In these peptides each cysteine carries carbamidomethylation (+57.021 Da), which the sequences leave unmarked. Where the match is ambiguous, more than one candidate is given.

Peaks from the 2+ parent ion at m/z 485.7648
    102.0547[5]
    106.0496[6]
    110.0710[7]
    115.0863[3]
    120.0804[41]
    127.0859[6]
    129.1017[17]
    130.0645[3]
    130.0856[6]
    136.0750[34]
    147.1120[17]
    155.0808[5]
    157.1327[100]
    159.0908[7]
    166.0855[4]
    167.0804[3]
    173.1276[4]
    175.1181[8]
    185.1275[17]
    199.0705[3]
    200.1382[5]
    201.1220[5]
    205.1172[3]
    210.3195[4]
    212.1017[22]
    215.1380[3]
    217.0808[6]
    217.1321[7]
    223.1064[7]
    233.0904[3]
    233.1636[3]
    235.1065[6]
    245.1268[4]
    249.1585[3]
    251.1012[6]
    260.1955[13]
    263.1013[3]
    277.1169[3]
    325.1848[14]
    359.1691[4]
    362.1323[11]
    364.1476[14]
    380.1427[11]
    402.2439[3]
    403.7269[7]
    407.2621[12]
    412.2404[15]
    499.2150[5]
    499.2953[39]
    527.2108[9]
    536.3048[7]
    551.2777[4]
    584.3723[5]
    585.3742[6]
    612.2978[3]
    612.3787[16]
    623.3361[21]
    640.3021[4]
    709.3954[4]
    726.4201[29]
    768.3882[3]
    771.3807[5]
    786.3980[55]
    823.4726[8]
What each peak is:
- 102.0547: E immonium
- 120.0804: F immonium
- 129.1017: y(1)-H2O
- 130.0856: y(1)-NH3
- 136.0750: Y immonium
- 147.1120: y(1)
- 157.1327: a(2)
- 185.1275: b(2)
- 199.0705: int(SE-H2O)
- 217.0808: int(SE)
- 223.1064: int(YS-CO)
- 233.0904: int(YS-H2O)
- 251.1012: int(YS)
- 260.1955: y(2)
- 277.1169: int(EF)
- 362.1323: int(YSE-H2O)
- 364.1476: int(SEF)
- 380.1427: int(YSE)
- 407.2621: y(3)
- 527.2108: int(YSEF)
- 536.3048: y(4)
- 623.3361: y(5)
- 768.3882: y(6)-H2O
- 786.3980: y(6)
Top candidate: AIYSEFLK
Assignment confidence: 99%
PTMs: none; Theoretical neutral mass: 969.5171 Da; Mass error: -2.1 ppm; Cleavages seen: 6 of 7; Protein match: Myosin-2 essential light chain-like (LOC116306524, A0A6P8J4P7); Residues: 68-75; Peptide ends: one end was not made by the enzyme

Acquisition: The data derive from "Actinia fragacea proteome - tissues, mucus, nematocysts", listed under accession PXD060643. The sample was obtained from Actinia fragacea. The sample: extract: SDT buffer protein extract, trypsin digest. Digest: trypsin. The fragmentation method was HCD, and the measurements were made on Q Exactive HF.